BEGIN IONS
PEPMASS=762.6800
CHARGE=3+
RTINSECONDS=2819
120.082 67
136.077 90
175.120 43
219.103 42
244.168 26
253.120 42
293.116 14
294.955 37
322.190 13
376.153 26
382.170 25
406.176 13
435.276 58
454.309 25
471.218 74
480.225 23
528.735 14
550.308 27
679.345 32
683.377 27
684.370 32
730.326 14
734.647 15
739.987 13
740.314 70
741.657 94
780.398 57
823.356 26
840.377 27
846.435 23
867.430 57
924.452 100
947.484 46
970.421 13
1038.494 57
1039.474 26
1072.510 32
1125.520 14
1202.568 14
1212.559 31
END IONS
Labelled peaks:
| m/z | ion |
|---|---|
| 120.082 | imm(F) |
| 175.120 | y1 |
| 322.190 | y2 |
| 376.153 | int. SSSN |
| 435.276 | y3 |
| 528.735 | b9-H2O^2+ |
| 550.308 | y4 |
| 679.345 | y5 |
| 780.398 | y6 |
| 823.356 | b7-NH3 |
| 840.377 | b7 |
| 867.430 | y7 |
| 924.452 | y8 |
| 970.421 | b8-NH3 |
| 1038.494 | y9 |
| 1125.520 | y10 |
| 1212.559 | y11 |
Peptide: [Acetyl]-QLMHSSNFSSSNGSTEDLFR, 99%
Mods: acetylation on the N-terminus
Elemental formula: C95H144N28O36S
Precursor error: +7.1 ppm
Intensity explained: 45%
Cleavages seen: 12 of 19
Protein match: Rab11 family-interacting protein 4 (RAB11FIP4, Q86YS3)
Location: 311-330
Organism: Homo sapiens
Measured neutral mass: 2285.018 Da
Order taken from the database: Q1-N7, F8-S9

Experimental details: The biological material was derived from Homo sapiens. Protein digestion was performed with trypsin. Fragmented by HCD.